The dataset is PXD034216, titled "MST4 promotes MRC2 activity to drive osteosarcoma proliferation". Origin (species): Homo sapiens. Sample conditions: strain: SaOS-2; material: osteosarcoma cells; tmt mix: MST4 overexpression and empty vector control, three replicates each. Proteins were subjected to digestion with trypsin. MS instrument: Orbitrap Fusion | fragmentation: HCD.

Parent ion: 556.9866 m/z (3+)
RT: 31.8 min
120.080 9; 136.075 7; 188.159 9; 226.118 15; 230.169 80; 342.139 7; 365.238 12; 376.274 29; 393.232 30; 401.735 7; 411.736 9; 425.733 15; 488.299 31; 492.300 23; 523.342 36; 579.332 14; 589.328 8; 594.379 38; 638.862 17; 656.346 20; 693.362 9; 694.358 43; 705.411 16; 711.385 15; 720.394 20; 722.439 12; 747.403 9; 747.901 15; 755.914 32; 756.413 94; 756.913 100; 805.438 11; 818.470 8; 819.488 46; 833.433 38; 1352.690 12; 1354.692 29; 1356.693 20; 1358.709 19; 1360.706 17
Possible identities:
* (tmt)-YVSDRPQAFK(tmt), probability 99%
Modifications: a TMT 6/10/11-plex tag on the N-terminus and a TMT 6/10/11-plex tag on K10 | Precursor error: -1.3 ppm | Backbone bonds with an ion: 9 of 9 | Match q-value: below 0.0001 | Stretches of unproven order: none
Peak annotations: [(230.169, "tag ion"), (819.488, "y5+"), (694.358, "b4+"), (833.433, "b5-NH3+"), (594.379, "y3+"), (523.342, "y2+"), (488.299, "y6++"), (393.232, "b1+"), (376.274, "y1+"), (492.300, "b2+"), (638.862, "y9++"), (705.411, "y4-NH3+"), (226.118, "int. PQ"), (425.733, "b5++"), (579.332, "b3+"), (365.238, "a1+"), (722.439, "y4+"), (120.080, "imm F"), (589.328, "y8++"), (136.075, "imm Y"), (401.735, "y5-NH3++")]